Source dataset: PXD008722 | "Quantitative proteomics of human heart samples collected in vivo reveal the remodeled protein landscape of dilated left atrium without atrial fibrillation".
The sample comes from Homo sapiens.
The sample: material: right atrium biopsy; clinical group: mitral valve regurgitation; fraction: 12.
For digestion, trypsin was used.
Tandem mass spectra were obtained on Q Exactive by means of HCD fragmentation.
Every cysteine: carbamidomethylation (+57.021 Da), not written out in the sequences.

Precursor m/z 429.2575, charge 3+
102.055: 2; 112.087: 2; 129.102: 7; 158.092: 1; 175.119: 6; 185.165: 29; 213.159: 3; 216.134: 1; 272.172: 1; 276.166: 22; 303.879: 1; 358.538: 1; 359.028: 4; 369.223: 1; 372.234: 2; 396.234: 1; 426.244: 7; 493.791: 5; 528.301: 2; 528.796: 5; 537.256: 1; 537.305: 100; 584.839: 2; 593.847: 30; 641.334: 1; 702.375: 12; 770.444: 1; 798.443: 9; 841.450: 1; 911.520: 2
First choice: VISKRPISETR [secure, 99%]
Chemical formula: C55H100N18O17; Precursor mass error: -0.6 ppm; Cleavages seen: 6 of 10
Marked peaks:
102.055,Imm-E
112.087,Imm-R-NH3
158.092,y1-NH3
175.119,y1
185.165,a2
213.159,b2
216.134,internal-SK
276.166,y2
358.538,y9+++
372.234,internal-SKR
396.234,y10+++
493.791,y8++
528.301,y9-H2O++
528.796,y9-NH3++
537.305,y9++
584.839,y10-H2O++
593.847,y10++
702.375,y6
841.450,y7-NH3